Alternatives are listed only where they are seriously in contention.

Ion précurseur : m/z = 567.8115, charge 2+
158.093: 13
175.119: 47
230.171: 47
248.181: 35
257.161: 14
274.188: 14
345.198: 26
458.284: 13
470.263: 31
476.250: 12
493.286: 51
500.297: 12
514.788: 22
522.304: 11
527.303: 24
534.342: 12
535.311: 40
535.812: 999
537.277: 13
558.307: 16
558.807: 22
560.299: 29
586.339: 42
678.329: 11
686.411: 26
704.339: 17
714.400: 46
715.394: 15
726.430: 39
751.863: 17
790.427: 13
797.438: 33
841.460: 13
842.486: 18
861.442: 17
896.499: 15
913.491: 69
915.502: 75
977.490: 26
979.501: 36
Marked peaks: y1-NH3 158.09, y1 175.12, tag ion 230.17, y2-NH3 257.16, y2 274.19, b1 345.20, b2 458.28, prec-CH4SO 2+ 535.81, prec-H2O 2+ 558.81, b3 586.34, b4 714.40, y6-CH4SO 726.43, y6 790.43, b5-CH4SO 797.44, b5 861.44
Call: [TMT6plex]-DLQQM[Oxidation]VR
Conf.: 90%
Alternative assignments: none in contention
Elemental formula: C44[13C]4H84N13[15N]O15S | Theoretical neutral mass: 1133.6066 Da | Mass error: +1.6 ppm | Explained intensity: 68% | Bond coverage: 6 of 6 | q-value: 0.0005 | Taxon: Chlamydomonas reinhardtii | Observed mass: 1133.608 Da | Order not fixed by the main ion series: none

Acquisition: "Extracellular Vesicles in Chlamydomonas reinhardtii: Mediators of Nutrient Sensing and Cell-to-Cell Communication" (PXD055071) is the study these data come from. Sample source (organism): Chlamydomonas reinhardtii. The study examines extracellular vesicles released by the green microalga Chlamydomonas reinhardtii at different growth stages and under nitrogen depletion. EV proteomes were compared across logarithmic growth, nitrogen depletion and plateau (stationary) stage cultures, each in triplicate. Recorded for this sample: material: extracellular vesicles from culture medium. Peptides were generated by digestion with trypsin. Acquisition: HCD on Orbitrap Fusion.